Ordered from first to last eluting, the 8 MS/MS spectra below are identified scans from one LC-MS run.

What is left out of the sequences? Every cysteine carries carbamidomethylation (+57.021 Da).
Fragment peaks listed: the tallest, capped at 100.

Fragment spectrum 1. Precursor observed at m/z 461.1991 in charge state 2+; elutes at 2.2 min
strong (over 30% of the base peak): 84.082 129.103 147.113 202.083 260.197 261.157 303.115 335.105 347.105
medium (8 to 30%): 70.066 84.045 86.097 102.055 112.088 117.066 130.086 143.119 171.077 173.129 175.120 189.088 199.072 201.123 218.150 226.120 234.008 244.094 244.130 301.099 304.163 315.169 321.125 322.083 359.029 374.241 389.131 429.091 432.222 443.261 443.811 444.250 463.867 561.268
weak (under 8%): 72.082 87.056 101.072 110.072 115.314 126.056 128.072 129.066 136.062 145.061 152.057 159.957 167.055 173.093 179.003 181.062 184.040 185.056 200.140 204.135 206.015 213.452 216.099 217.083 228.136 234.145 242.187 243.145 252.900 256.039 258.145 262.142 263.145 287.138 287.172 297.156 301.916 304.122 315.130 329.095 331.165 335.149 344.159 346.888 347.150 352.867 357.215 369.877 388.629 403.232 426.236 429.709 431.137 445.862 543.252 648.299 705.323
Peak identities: 175.12 [y1] | 432.22 [y3] | 102.06 [a1] | 199.07 [b2-18] | 561.27 [y4] | 304.16 [y2] | 112.09 [imm R-17] | 84.05 [imm E-18] | 189.09 [a2] | 705.32 [y6] | 217.08 [b2] | 543.25 [y4-18] | 648.30 [y5] | 344.16 [y6-18(2+)] | 287.14 [y2-17] | 101.07 [imm Q]
Putative peptide: ESGSEQER
Conf.: 0.90
Modified residues: none
Chemical formula: C34H56N12O18
Explained intensity: 12%
Bond coverage: 6 of 7

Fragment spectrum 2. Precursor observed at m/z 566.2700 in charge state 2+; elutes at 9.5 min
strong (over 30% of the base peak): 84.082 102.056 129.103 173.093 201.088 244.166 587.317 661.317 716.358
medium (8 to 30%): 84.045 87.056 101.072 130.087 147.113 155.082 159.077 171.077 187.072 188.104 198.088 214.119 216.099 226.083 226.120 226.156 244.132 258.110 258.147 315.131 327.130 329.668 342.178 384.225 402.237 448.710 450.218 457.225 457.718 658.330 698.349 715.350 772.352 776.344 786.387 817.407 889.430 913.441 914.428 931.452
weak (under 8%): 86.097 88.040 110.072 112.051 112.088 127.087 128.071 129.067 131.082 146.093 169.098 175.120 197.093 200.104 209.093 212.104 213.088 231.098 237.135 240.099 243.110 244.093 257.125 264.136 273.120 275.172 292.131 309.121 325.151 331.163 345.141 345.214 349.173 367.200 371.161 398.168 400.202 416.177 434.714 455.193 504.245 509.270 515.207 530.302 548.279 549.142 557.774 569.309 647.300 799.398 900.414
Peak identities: 173.09 [a2] | 201.09 [b2] | 244.17 [y2] | 587.32 [y6] | 129.10 [y1-18] | 716.36 [y7] | 102.06 [imm E] | 84.08 [imm K-17] | 931.45 [y9] | 216.10 [int. NT] | 147.11 [y1] | 817.41 [y8] | 87.06 [imm N] | 457.72 [y9-17(2+)] | 101.07 [imm Q] | 457.23 [y9-18(2+)] | 84.05 [imm E-18] | 384.23 [y4-18] | 226.16 [y2-18] | 315.13 [b3] | 914.43 [y9-17] | 159.08 [int. GT] | 327.13 [int. ENT-18] | 188.10 [int. NT-28] | 187.07 [int. EG] | 198.09 [int. NT-18] | 130.09 [y1-17] | 402.24 [y4] | 698.35 [y7-18] | 913.44 [y9-18] | 226.08 [int. EN-18] | 243.11 [int. GQG] | 131.08 [int. GT-28] | 398.17 [b4-18] | 345.14 [int. ENT] | 416.18 [b4] | 345.21 [y3] | 569.31 [y6-18] | 244.09 [int. EN] | 231.10 [int. TE] | 400.20 [y8-18(2+)] | 799.40 [y8-18] | 213.09 [int. TE-18]
Putative peptide: AENTEGQGTPK
Conf.: 0.99
Modified residues: none
Chemical formula: C45H74N14O20
Explained intensity: 65%
Bond coverage: 8 of 10

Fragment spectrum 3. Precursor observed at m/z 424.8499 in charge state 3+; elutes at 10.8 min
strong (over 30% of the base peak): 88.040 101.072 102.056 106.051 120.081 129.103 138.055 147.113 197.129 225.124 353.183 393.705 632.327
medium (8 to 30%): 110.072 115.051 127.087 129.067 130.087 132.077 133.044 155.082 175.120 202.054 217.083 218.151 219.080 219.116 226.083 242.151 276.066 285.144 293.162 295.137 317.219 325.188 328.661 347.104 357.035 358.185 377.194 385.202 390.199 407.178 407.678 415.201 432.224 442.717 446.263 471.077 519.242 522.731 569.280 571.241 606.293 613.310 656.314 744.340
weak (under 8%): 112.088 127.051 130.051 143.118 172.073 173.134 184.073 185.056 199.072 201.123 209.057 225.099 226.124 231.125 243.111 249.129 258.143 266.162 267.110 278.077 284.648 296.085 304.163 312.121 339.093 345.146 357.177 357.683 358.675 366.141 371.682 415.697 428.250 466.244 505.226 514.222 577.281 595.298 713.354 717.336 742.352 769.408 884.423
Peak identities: 101.07 [imm Q] | 102.06 [imm E] | 88.04 [imm D] | 328.66 [y5(2+)] | 115.05 [b2] | 175.12 [y1] | 656.31 [y5] | 385.20 [y6(2+)] | 110.07 [imm H] | 432.22 [y3] | 285.14 [y4(2+)] | 569.28 [y4] | 522.73 [y8(2+)] | 442.72 [y7(2+)] | 571.24 [y9-17(2+)] | 415.20 [y3-17] | 133.04 [imm C(cam)] | 304.16 [y2] | 112.09 [imm R-17] | 514.22 [y8-17(2+)] | 884.42 [y7]
Putative peptide: GGNCDLSHQER
Conf.: 0.99
Modified residues: only the fixed ones
Chemical formula: C48H77N19O20S
Explained intensity: 27%
Bond coverage: 9 of 10

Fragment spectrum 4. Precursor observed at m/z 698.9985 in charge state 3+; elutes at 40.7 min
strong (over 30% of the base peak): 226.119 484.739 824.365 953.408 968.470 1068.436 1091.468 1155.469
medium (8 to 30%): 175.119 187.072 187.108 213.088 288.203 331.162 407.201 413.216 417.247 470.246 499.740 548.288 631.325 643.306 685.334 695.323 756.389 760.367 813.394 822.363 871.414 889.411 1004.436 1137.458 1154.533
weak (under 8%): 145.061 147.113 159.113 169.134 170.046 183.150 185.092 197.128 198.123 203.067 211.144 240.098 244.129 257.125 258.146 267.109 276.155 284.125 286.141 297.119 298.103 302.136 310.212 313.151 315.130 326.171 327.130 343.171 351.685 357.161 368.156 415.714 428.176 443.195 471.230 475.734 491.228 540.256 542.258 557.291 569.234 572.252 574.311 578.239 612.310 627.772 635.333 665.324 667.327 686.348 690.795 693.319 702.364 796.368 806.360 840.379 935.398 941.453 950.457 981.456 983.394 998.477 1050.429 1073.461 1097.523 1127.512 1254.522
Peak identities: 968.47 [y8] | 484.74 [y8(2+)] | 756.39 [y6] | 413.22 [y3] | 685.33 [b6] | 871.41 [y7] | 813.39 [b7] | 643.31 [y5] | 1154.53 [y10] | 470.25 [b4] | 693.32 [prec-17(3+)] | 211.14 [b2] | 357.16 [int. PVC] | 542.26 [y4] | 998.48 [b9] | 1127.51 [b10] | 284.13 [int. GEP] | 950.46 [y8-18] | 313.15 [y5-18(2+)] | 667.33 [b6-18] | 297.12 [int. QGE-18] | 147.11 [y1] | 310.21 [b3] | 941.45 [b8] | 475.73 [y8-18(2+)] | 183.15 [a2] | 368.16 [int. TEH] | 981.46 [b9-17] | 1097.52 [y9] | 572.25 [int. PVCSQ] | 258.15 [y2-18] | 796.37 [b7-17] | 326.17 [int. PDL] | 276.16 [y2] | 315.13 [int. QGE] | 540.26 [y9-18(2+)]
Putative peptide: LPVCSQQQGEPDLTEHEK
Conf.: 0.90
Also possible: PLVCSQQQGEPDLTEHEK 0.10
The order of two neighbouring residues is in doubt.
Modified residues: only the fixed ones
Chemical formula: C87H139N25O33S
Explained intensity: 35%
Bond coverage: 15 of 17
Probably co-isolated: GSVSDEEM(ox)MELR (2+, m/z 699.80): 145.06 [b2] | 175.12 [y1] | 244.13 [b3] | 288.20 [y2] | 331.16 [b4] | 417.25 [y3] | 548.29 [y4] | 695.32 [y5] | 824.37 [y6] | 953.41 [y7] | 1068.44 [y8] | 1155.47 [y9]

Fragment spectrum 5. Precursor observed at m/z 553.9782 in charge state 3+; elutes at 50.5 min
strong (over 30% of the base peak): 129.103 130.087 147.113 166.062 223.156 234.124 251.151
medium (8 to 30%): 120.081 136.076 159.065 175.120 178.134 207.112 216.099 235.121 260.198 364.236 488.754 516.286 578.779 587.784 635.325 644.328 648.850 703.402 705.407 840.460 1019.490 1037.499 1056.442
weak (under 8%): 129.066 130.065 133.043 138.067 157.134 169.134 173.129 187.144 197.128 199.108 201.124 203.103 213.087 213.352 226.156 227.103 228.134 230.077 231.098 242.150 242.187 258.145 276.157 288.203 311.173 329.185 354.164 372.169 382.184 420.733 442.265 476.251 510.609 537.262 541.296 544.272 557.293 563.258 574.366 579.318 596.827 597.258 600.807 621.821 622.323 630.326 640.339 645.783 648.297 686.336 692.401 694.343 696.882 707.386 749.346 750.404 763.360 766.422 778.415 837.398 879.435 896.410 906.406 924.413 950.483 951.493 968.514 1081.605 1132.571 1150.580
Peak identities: 251.15 [b2] | 147.11 [y1] | 129.10 [y1-18] | 223.16 [a2] | 130.09 [y1-17] | 260.20 [y2] | 840.46 [y7] | 648.85 [y11(2+)] | 516.29 [y13(3+)] | 364.24 [b3] | 635.33 [b11-18(2+)] | 644.33 [b11(2+)] | 216.10 [int. SQ] | 703.40 [y6] | 600.81 [b10(2+)] | 951.49 [y8-17] | 579.32 [b5] | 329.19 [int. ISQ] | 420.73 [y7(2+)] | 311.17 [int. ISQ-18] | 968.51 [y8] | 201.12 [int. IS] | 596.83 [y10-17(2+)] | 1081.61 [y9] | 173.13 [int. IS-28] | 640.34 [y11-17(2+)] | 476.25 [y8-17(2+)] | 242.19 [y2-18] | 242.15 [int. QL] | 442.27 [int. ISQL] | 187.14 [y3(2+)] | 696.88 [y12-17(2+)]
Putative peptide: LHISQLQHENSILK
Conf.: 0.99
Modified residues: none
Chemical formula: C73H122N22O22
Explained intensity: 52%
Bond coverage: 11 of 13

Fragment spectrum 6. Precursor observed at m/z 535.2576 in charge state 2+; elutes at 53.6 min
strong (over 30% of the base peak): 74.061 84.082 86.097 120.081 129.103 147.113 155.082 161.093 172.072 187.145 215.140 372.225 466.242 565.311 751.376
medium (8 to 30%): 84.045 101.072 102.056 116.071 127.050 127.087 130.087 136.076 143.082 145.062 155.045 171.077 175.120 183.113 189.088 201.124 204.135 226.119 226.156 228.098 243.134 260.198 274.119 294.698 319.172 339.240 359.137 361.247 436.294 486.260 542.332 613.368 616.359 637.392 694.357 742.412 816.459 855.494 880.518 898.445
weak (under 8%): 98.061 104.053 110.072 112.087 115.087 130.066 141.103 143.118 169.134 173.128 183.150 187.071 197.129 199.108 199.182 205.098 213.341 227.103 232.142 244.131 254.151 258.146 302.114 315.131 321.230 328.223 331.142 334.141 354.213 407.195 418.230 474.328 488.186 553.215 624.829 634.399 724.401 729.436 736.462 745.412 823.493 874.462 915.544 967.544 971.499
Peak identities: 120.08 [imm F] | 751.38 [y7] | 172.07 [b2] | 466.24 [y4] | 565.31 [y5] | 84.05 [imm E-18] | 175.12 [y1] | 319.17 [y3] | 694.36 [y6] | 102.06 [imm E] | 898.45 [y8] | 155.05 [b2-17] | 359.14 [b4-17] | 302.11 [b3-17] | 232.14 [y2] | 112.09 [imm R-17]
Putative peptide: GNFGEVFSGR
Conf.: 0.99
Modified residues: none
Chemical formula: C47H68N14O15
Explained intensity: 21%
Bond coverage: 8 of 9
Probably co-isolated: TSGSVYITLK (2+, m/z 534.80): 147.11 [y1] | 189.09 [b2] | 260.20 [y2] | 361.25 [y3] | 474.33 [y4] | 637.39 [y5] | 736.46 [y6] | 823.49 [y7] | 880.52 [y8] | 967.54 [y9]

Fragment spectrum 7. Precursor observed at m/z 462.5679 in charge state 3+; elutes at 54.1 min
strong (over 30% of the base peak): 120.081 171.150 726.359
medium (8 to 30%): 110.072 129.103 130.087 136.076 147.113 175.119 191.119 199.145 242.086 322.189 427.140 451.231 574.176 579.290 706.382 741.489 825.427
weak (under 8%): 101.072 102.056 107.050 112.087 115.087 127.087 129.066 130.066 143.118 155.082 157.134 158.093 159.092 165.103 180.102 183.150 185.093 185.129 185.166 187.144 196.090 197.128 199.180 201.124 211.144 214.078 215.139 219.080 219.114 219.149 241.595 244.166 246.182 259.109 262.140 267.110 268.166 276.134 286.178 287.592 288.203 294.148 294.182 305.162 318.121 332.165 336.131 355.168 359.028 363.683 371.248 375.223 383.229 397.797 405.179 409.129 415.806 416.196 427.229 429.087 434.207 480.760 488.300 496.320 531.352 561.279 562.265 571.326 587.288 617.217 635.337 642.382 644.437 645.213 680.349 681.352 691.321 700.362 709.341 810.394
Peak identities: 129.10 [y1-18] | 147.11 [y1] | 574.18 [b4] | 110.07 [imm H] | 427.14 [b3] | 130.09 [y1-17] | 741.49 [y7] | 645.21 [b5] | 531.35 [y5] | 287.59 [b4(2+)] | 102.06 [imm E] | 246.18 [y2] | 644.44 [y6] | 371.25 [y7(2+)] | 409.13 [b3-18] | 617.22 [a5] | 267.11 [b2]
Putative peptide: HECM(ox)APLTALVK
Conf.: 0.90
Modified residues: oxidation on M4
Chemical formula: C59H100N16O18S2
Explained intensity: 15%
Bond coverage: 8 of 11
Probably co-isolated: VVFQEFR (2+, m/z 462.75): 175.12 [y1] | 199.15 [b2] | 322.19 [y2] | 451.23 [y3] | 579.29 [y4] | 726.36 [y5] | 825.43 [y6]

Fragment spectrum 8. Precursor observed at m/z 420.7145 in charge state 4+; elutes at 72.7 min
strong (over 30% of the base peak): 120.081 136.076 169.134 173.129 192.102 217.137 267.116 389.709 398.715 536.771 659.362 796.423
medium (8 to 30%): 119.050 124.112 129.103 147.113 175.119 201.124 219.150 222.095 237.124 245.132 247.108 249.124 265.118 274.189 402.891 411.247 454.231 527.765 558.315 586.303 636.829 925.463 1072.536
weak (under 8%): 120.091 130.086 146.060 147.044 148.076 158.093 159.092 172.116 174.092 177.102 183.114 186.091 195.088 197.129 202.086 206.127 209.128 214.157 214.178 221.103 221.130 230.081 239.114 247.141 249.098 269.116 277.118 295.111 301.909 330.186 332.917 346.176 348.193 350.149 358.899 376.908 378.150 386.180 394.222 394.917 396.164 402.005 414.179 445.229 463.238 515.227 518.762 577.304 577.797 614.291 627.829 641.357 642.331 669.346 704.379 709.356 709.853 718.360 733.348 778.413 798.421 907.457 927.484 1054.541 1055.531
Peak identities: 136.08 [imm Y] | 120.08 [imm F] | 217.14 [a2] | 659.36 [y5] | 267.12 [int. MY-28] | 173.13 [int. TV-28] | 398.72 [y6(2+)] | 796.42 [y6] | 536.77 [y8(2+)] | 389.71 [y6-18(2+)] | 175.12 [y1] | 558.32 [y4] | 237.12 [int. YT-28] | 925.46 [y7] | 1072.54 [y8] | 586.30 [y9(2+)] | 411.25 [y3] | 201.12 [int. TV] | 454.23 [y7-18(2+)] | 636.83 [y10(2+)] | 265.12 [int. YT] | 247.11 [int. YT-18] | 245.13 [b2] | 274.19 [y2] | 249.12 [int. TF] | 527.77 [y8-18(2+)] | 627.83 [y10-18(2+)] | 414.18 [int. FEH] | 463.24 [y7(2+)] | 642.33 [y5-17] | 718.36 [y11(2+)] | 277.12 [int. FE] | 778.41 [y6-18] | 295.11 [int. MY] | 239.11 [int. HT] | 221.10 [int. HT-18] | 577.80 [y9-17(2+)] | 221.13 [int. TF-28] | 577.30 [y9-18(2+)] | 394.22 [y3-17] | 206.13 [y3(2+)] | 183.11 [int. TV-18] | 907.46 [y7-18] | 348.19 [int. TVF] | 515.23 [int. FEHT] | 709.85 [y11-17(2+)] | 386.18 [int. HTF] | 641.36 [y5-18] | 709.36 [y11-18(2+)] | 330.19 [y5(2+)] | 158.09 [y1-17]
Putative peptide: IMYTVFEHTFHVR
Conf.: 0.99
Modified residues: none
Chemical formula: C79H114N20O19S
Explained intensity: 71%
Bond coverage: 11 of 12

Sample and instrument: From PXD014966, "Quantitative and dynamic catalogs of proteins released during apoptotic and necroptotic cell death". Organism of origin: Homo sapiens. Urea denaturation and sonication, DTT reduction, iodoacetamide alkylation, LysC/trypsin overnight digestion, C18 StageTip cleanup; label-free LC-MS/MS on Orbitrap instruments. Sample details: time: 7 h; method: label-free. Digested with trypsin. Fragmentation by HCD.